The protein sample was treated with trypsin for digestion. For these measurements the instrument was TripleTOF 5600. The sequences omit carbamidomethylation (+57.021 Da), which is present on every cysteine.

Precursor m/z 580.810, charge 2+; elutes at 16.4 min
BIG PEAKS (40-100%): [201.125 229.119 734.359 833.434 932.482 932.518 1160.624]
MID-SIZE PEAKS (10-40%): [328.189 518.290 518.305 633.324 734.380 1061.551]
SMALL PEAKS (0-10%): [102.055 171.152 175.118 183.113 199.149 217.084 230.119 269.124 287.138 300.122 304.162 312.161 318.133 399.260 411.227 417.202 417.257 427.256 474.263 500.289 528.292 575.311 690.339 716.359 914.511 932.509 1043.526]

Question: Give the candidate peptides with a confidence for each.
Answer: VEVVTDTIER, high

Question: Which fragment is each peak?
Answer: 102.055 = immonium E | 175.118 = y1 | 201.125 = a2 | 217.084 = internal TD | 229.119 = b2 | 287.138 = y2-NH3 | 300.122 = internal TDT-H2O | 304.162 = y2 | 318.133 = internal TDT | 328.189 = b3 | 399.260 = a4 | 417.202 = internal VTDT | 427.256 = b4 | 500.289 = y4-H2O | 518.290 = y4 | 633.324 = y5 | 716.359 = y6-H2O | 734.359 = y6 | 833.434 = y7 | 914.511 = y8-H2O | 932.509 = y8 | 1043.526 = y9-H2O | 1061.551 = y9 | 1160.624 = precursor

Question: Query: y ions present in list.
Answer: y1, y2, y4, y5, y6, y7, y8 and y9.

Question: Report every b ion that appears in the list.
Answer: b2, b3 and b4.